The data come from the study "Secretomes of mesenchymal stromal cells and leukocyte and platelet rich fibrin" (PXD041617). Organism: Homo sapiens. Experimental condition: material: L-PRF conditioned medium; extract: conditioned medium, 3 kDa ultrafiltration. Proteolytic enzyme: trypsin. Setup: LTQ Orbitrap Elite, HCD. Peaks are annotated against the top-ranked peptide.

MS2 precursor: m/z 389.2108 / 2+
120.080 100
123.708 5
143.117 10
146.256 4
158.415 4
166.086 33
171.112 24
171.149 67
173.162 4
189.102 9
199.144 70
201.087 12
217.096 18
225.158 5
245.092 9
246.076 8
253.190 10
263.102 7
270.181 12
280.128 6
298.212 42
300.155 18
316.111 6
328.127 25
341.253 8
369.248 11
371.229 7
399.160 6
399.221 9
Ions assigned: y1+ at 166.086, y2+ at 280.128, b2+ at 199.144, b3+ at 298.212, b4+ at 369.248, y2-NH3+ at 263.102, a2+ at 171.149, a4+ at 341.253, internal-VA-CO at 143.117, internal-VA at 171.112, internal-AE at 201.087, internal-VVA at 270.181, internal-VAE at 300.155, internal-VVAE at 399.221, imm(F) at 120.080
Sequences that fit: {"VVVAENF": "95%"}
Chemical formula: C36H56N8O11 | Matched intensity: 78% | Bonds covered: 5 of 6 | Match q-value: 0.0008 | From protein: Protein disulfide-isomerase A3 (PDIA3, P30101) | Location: 380-386 | Species: Homo sapiens | Precursor neutral mass: 776.407 Da | Specificity: one end was not made by the enzyme